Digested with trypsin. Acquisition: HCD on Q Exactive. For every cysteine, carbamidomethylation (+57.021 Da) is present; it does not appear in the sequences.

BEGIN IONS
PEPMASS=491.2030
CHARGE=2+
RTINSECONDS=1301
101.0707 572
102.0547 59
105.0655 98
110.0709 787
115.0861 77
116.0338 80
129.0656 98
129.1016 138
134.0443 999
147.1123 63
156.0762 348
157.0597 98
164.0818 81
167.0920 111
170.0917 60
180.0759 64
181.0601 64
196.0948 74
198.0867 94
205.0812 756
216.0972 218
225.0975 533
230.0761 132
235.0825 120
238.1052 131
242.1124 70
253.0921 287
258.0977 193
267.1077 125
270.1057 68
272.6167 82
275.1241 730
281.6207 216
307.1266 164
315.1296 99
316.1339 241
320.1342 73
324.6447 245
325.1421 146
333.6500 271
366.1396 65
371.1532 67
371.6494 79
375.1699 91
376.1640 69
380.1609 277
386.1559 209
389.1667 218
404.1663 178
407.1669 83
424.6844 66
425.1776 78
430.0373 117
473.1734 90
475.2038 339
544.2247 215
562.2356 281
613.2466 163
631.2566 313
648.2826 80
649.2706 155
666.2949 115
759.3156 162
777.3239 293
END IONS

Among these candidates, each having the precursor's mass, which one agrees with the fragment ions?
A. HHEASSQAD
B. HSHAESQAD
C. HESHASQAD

Option: A; peptide: HHEASSQAD.

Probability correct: 99%
Labelled peaks:
* 134.0443 = y1
* 110.0709 = immonium H
* 205.0812 = y2
* 275.1241 = b2
* 101.0707 = immonium Q
* 475.2038 = b4
* 631.2566 = b6-18
* 777.3239 = b7
* 562.2356 = b5
* 380.1609 = b7-18^2
* 316.1339 = b6-18^2
* 216.0972 = SQ internal
* 389.1667 = b7^2
* 281.6207 = b5^2
* 544.2247 = b5-18
* 386.1559 = b3-18
* 404.1663 = b3
* 759.3156 = b7-18
* 649.2706 = b6
* 238.1052 = b4^2
* 267.1077 = HE internal
* 315.1296 = y3-18
* 198.0867 = SQ-18 internal
* 272.6167 = b5-18^2
* 116.0338 = y1-18
* 425.1776 = HEAS internal
* 424.6844 = b8^2
* 102.0547 = immonium E